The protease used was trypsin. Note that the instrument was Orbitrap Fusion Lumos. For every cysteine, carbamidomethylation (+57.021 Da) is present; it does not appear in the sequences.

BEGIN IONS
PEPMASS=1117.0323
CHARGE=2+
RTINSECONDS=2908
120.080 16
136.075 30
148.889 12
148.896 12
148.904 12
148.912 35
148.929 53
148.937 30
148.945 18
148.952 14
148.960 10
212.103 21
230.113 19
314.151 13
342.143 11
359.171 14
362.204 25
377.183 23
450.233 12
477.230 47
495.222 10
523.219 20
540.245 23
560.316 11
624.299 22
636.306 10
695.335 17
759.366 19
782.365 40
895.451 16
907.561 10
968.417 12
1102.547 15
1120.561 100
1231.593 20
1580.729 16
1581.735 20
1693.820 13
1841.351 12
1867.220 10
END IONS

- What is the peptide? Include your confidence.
  * QTFYISNMQPQLSAFN[+0.9840]GSAK	0.99

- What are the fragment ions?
  120.080 -> imm. F, 136.075 -> imm. Y, 212.103 -> b2-H2O, 230.113 -> b2, 359.171 -> b3-H2O, 362.204 -> y4, 377.183 -> b3, 477.230 -> y5, 523.219 -> b4-NH3, 540.245 -> b4, 624.299 -> y6, 636.306 -> b5-NH3, 695.335 -> y7, 782.365 -> y8, 895.451 -> y9, 968.417 -> b8-NH3, 1102.547 -> y11-H2O, 1120.561 -> y11, 1231.593 -> y12-NH3, 1580.729 -> y15, 1581.735 -> y15 isotope, 1693.820 -> y16

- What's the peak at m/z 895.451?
  The m/z 895.451 peak is y9, meaning the last 9 residues (LSAFNGSAK), charge 1+.

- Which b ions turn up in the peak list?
  b2, b3 and b4.